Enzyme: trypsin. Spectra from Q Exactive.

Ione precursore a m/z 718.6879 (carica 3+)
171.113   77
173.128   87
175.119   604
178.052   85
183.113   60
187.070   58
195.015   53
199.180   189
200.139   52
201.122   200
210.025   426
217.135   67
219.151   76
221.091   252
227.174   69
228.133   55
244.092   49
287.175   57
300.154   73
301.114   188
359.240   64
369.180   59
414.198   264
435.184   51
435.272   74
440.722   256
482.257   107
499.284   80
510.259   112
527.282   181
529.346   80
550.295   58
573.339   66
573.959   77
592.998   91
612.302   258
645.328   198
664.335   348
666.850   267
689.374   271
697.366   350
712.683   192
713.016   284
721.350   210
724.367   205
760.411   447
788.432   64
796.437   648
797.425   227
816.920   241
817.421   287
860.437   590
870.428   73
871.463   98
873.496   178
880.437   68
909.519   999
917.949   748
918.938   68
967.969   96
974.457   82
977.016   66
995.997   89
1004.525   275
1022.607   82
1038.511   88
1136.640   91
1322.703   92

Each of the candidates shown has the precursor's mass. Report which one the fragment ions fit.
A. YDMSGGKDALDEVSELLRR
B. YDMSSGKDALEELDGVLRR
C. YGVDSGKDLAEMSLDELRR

C
Matched b and y ions: 2 for A, 2 for B and 12 for C.

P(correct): 0.99
Ion assignments:
ion	m/z
y(1)	175.119
b(2)	221.091
y(4)++	287.175
int. DLA	300.154
b(4)	435.184
y(8)++	510.259
y(4)	573.339
y(16)+++	612.302
y(17)+++	645.328
y(18)+++	664.335
y(11)++	666.850
prec-H2O+++	712.683
prec-NH3+++	713.016
y(12)++	724.367
y(14)++	816.920
y(14)++ 13C	817.421
y(15)++	860.437
y(7)-NH3	871.463
y(16)++	917.949
y(18)++	995.997
Probable second peptide in the scan: VNAGALASDAPALMIAC[Carbamidomethyl]GLALR (3+, m/z 719.05): y(3) 359.240, y(5) 529.346, y(6) 689.374, y(7) 760.411, b(10) 870.428, y(8) 873.496, b(12) 1038.511